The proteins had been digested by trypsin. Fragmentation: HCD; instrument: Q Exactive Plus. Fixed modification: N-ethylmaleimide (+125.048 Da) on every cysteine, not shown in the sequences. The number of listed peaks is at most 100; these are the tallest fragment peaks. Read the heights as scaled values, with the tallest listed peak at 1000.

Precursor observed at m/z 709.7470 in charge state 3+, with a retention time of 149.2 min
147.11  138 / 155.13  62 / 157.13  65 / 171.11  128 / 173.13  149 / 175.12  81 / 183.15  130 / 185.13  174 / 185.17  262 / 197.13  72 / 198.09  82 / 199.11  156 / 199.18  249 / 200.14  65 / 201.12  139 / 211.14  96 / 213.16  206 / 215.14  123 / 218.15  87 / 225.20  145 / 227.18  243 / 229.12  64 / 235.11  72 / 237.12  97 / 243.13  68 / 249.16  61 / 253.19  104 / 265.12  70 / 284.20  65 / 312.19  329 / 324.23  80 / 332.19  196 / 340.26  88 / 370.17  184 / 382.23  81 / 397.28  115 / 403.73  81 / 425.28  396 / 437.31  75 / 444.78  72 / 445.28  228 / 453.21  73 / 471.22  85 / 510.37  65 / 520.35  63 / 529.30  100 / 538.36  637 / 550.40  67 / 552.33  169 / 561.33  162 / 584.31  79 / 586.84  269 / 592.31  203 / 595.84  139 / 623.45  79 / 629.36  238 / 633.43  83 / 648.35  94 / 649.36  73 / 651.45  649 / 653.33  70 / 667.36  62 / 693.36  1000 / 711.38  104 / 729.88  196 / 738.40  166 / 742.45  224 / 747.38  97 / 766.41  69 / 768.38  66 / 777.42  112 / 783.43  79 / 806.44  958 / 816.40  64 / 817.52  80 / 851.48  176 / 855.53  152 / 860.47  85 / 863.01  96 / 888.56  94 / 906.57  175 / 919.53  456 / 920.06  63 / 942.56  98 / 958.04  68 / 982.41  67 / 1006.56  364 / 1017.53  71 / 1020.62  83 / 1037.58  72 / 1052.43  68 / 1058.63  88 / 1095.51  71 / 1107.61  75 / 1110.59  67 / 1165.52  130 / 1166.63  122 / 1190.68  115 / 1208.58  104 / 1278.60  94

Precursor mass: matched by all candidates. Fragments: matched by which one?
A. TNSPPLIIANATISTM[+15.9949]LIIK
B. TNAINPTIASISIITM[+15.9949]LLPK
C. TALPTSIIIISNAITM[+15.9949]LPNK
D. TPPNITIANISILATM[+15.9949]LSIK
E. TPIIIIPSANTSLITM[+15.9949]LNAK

The answer is E.

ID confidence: 90%
Fragment annotation:
- 147.11: y1
- 218.15: y2
- 332.19: y3
- 445.28: y4
- 592.31: y5
- 693.36: y6
- 806.44: y7
- 403.73: y7++
- 919.53: y8
- 1006.56: y9
- 1107.61: y10
- 199.11: b2
- 312.19: b3
- 425.28: b4
- 538.36: b5
- 651.45: b6
- 906.57: b9
- 1020.62: b10
- 200.14: y2-H2O
- 201.12: y2-NH3
- 629.36: y6-CH4SO
- 742.45: y7-CH4SO
- 855.53: y8-CH4SO
- 942.56: y9-CH4SO
- 729.88: y14-H2O++
- 520.35: b5-H2O
- 633.43: b6-H2O
- 817.52: b8-H2O
- 888.56: b9-H2O
- 1190.68: b12-H2O
- 171.11: a2
- 284.20: a3
- 397.28: a4
- 510.37: a5
- 623.45: a6
- 183.15: internal PI-CO
- 197.13: internal IT-H2O
- 199.18: internal II-CO
- 211.14: internal PI
- 215.14: internal IT
- 227.18: internal II
- 324.23: internal PII
- 340.26: internal III
- 370.17: internal PSAN
- 437.31: internal PIII
- 471.22: internal PSANT
- 550.40: internal PIIII